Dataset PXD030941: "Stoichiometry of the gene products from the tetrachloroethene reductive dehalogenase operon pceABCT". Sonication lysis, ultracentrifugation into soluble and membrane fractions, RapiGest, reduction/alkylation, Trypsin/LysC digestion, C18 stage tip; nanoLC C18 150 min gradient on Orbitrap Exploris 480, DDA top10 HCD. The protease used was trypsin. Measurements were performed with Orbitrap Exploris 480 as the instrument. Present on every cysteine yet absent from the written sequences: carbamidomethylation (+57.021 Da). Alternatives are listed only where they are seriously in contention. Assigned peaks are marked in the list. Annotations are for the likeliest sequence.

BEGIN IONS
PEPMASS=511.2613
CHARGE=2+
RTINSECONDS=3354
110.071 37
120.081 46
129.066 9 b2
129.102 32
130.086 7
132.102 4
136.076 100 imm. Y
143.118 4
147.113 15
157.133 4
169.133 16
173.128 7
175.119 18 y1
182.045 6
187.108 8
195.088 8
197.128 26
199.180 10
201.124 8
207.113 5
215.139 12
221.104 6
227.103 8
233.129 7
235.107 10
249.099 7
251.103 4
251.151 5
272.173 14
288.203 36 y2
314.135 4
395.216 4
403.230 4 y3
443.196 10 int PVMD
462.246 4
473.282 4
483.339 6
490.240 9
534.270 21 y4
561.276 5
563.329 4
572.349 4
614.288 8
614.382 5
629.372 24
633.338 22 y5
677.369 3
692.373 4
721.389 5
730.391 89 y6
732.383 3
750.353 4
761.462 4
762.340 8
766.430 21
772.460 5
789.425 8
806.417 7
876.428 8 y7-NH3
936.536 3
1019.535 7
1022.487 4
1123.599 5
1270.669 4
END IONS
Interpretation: AGYPVMDIR
Chance of being right: 99%
Modifications: none
Molecular formula: C45H72N12O13S
Calculated monoisotopic mass: 1020.5063 Da
Precursor error: +1.8 ppm
Matched intensity: 39%
Backbone bonds with an ion: 7 of 8
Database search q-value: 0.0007
Observed mass: 1020.508 Da
Cleavage: one end was not made by the enzyme
Residues the ladder does not order: A1-G2